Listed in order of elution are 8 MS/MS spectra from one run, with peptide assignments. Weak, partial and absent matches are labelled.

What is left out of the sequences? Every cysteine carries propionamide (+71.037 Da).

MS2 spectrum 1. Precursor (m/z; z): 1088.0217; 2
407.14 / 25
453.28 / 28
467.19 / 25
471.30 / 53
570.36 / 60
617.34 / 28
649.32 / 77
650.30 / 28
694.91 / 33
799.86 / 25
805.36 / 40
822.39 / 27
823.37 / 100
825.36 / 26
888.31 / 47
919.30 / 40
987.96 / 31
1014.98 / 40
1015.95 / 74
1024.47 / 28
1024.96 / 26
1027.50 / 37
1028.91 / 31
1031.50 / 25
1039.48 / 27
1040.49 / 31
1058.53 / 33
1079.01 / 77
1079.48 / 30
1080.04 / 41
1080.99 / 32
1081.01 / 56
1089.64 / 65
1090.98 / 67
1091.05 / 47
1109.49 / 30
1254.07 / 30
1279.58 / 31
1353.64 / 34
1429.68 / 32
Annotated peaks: 471.30 -> y4 | 570.36 -> y5 | 649.32 -> b5 | 823.37 -> b6 | 1014.98 -> b17 2+ | 453.28 -> y4-H2O | 805.36 -> b6-H2O | 1079.01 -> prec-H2O 2+
Suggested sequence: KYEDICPSTHNMDVPNIK - fairly high
PTMs: only the fixed ones; Theoretical neutral mass: 2174.0136 Da; Matched intensity: 29%

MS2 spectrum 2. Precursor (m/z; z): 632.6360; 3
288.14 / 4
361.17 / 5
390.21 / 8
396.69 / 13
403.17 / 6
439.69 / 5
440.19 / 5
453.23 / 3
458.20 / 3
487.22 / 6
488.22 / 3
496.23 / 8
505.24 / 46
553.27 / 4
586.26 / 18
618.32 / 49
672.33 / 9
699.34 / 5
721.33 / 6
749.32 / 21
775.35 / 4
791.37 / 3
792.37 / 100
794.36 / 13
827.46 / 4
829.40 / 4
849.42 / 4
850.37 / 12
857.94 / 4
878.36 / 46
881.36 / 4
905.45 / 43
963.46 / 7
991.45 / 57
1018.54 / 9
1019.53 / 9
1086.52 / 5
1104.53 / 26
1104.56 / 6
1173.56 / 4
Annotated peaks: 390.21 -> y3 | 505.24 -> y4 | 618.32 -> y5 | 792.37 -> y6 | 396.69 -> y6 2+ | 905.45 -> y7 | 453.23 -> y7 2+ | 1018.54 -> y8 | 458.20 -> b4 | 586.26 -> b5 | 749.32 -> b6 | 878.36 -> b7 | 439.69 -> b7 2+ | 991.45 -> b8 | 496.23 -> b8 2+ | 1104.53 -> b9 | 487.22 -> y4-H2O | 488.22 -> y4-NH3 | 775.35 -> y6-NH3 | 440.19 -> b4-H2O | 1086.52 -> b9-H2O | 721.33 -> a6 | 850.37 -> a7 | 963.46 -> a8 | 403.17 -> CLD internal | 1019.53 -> y8 M+1
Suggested sequence: ADRDQYELLCLDNTR - high
PTMs: only the fixed ones; Theoretical neutral mass: 1894.8843 Da; Matched intensity: 88%

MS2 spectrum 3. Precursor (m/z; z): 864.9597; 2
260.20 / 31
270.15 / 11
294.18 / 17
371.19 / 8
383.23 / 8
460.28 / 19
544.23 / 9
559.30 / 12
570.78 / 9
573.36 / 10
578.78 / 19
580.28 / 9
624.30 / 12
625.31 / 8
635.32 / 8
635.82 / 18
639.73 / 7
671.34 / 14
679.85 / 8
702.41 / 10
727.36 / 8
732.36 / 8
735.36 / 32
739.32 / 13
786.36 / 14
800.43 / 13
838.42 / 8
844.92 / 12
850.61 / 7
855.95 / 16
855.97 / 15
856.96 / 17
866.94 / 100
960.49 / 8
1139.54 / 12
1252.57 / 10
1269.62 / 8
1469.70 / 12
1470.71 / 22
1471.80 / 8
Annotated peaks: 260.20 -> y2 | 460.28 -> y4 | 573.36 -> y5 | 702.41 -> y6 | 960.49 -> y8 | 1471.80 -> y12 | 800.43 -> y13 2+ | 371.19 -> b3 | 578.78 -> b9 2+ | 1269.62 -> b10 | 635.32 -> b10 2+ | 1469.70 -> b12 | 735.36 -> b12 2+ | 671.34 -> y11-NH3 2+ | 855.95 -> prec-H2O 2+ | 544.23 -> EREE internal
Suggested sequence: EQLLEREEEIAELK - high
PTMs: none; Theoretical neutral mass: 1727.8941 Da; Matched intensity: 38%

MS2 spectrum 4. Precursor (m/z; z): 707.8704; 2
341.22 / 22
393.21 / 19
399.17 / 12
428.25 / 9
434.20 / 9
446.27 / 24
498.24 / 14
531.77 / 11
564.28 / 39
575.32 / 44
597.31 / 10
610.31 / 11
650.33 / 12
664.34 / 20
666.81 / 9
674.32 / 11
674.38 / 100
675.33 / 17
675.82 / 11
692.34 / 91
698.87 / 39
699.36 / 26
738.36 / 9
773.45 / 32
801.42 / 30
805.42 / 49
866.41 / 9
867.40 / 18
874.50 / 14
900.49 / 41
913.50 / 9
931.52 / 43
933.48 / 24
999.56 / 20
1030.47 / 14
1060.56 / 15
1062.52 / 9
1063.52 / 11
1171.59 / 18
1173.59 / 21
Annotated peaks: 341.22 -> y3 | 428.25 -> y4 | 801.42 -> y7 | 900.49 -> y8 | 999.56 -> y9 | 1173.59 -> y10 | 1171.59 -> b10 | 399.17 -> b3-NH3 | 498.24 -> b4-NH3 | 597.31 -> b5-NH3 | 698.87 -> prec-H2O 2+ | 699.36 -> prec-NH3 2+
Suggested sequence: QICVVMLESPPK - high
PTMs: only the fixed ones; Theoretical neutral mass: 1413.7360 Da; Matched intensity: 28%

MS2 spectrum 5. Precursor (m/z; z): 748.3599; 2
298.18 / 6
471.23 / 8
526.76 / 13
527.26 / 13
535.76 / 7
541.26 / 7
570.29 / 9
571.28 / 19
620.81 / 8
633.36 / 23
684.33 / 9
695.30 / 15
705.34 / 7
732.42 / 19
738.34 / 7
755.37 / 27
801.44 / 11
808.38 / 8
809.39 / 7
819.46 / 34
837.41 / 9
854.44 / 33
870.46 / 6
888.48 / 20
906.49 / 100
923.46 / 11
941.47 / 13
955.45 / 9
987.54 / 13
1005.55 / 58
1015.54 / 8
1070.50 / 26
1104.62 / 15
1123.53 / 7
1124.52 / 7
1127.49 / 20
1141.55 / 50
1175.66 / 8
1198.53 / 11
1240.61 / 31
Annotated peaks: 695.30 -> y5 | 808.38 -> y6 | 955.45 -> y7 | 1127.49 -> y9 | 1198.53 -> y10 | 298.18 -> b3 | 541.26 -> b6
Suggested sequence: SPLAGDFISMQCR - fairly high
PTMs: only the fixed ones; Theoretical neutral mass: 1494.6959 Da; Matched intensity: 11%

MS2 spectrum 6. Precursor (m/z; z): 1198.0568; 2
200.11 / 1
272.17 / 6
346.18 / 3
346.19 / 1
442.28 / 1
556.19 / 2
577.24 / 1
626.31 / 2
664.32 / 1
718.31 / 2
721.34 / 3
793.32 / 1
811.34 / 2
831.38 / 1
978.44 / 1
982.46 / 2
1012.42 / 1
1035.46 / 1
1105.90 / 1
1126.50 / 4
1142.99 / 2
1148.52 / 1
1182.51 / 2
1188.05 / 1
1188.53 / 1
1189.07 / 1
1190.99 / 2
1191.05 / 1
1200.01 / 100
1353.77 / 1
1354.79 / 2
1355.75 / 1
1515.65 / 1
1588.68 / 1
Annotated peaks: 272.17 -> y2 | 718.31 -> y6 | 831.38 -> y7 | 978.44 -> y8 | 1035.46 -> y19 2+ | 1148.52 -> y21 2+ | 626.31 -> b6 | 1189.07 -> prec-H2O 2+
Suggested sequence: VPEAQTGQASDYGLFLSDEDPR - fairly high
PTMs: none; Theoretical neutral mass: 2394.0975 Da; Matched intensity: 10%

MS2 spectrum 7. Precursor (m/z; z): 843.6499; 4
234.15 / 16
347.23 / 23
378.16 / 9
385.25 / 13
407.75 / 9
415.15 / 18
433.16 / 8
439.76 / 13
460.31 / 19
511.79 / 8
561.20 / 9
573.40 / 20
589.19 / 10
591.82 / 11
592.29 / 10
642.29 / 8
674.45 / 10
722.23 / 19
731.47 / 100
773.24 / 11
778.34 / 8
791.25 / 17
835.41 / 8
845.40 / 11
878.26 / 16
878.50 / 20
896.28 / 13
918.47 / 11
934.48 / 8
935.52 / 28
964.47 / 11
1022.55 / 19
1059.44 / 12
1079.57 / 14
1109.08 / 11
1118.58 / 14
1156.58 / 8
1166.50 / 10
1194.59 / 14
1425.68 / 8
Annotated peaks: 234.15 -> y2 | 347.23 -> y3 | 460.31 -> y4 | 573.40 -> y5 | 674.45 -> y6 | 731.47 -> y7 | 878.50 -> y8 | 439.76 -> y8 2+ | 935.52 -> y9 | 1022.55 -> y10 | 511.79 -> y10 2+ | 1079.57 -> y11 | 433.16 -> b4 | 722.23 -> b6 | 896.28 -> b7 | 407.75 -> y8-CH4SO 2+ | 1109.08 -> y23-H2O 2+ | 415.15 -> b4-H2O | 589.19 -> b5-H2O | 878.26 -> b7-H2O | 1059.44 -> b19-NH3 2+ | 1166.50 -> b22-H2O 2+
Suggested sequence: ESESCDCLQGFQLTHSLGGGTGSGM[+15.9949]GTLLISK - fairly high
PTMs: oxidation on M25; Theoretical neutral mass: 3370.5479 Da; Matched intensity: 69%

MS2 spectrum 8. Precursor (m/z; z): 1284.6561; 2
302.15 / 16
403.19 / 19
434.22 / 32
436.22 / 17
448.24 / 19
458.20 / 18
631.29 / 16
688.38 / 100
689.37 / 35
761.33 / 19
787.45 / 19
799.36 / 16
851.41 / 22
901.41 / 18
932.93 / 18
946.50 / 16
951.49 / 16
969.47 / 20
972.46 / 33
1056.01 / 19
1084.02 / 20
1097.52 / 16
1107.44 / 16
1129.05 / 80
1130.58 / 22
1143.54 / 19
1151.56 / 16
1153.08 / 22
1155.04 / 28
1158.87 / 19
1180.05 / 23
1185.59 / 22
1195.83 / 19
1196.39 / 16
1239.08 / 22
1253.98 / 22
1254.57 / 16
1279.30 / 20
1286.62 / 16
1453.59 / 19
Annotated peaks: 434.22 -> y4 | 1129.05 -> y20 2+ | 1185.59 -> y21 2+
Suggested sequence: VVLPCSVQEYQVGQLYSVAEASK - low

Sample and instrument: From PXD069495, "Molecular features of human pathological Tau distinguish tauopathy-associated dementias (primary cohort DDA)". The specimen is from Homo sapiens. The sample: material: cerebral cortex; clinical group: chronic traumatic encephalopathy; extract: sarkosyl-insoluble fraction. Digestion was done with trypsin. For these measurements the instrument was timsTOF Pro.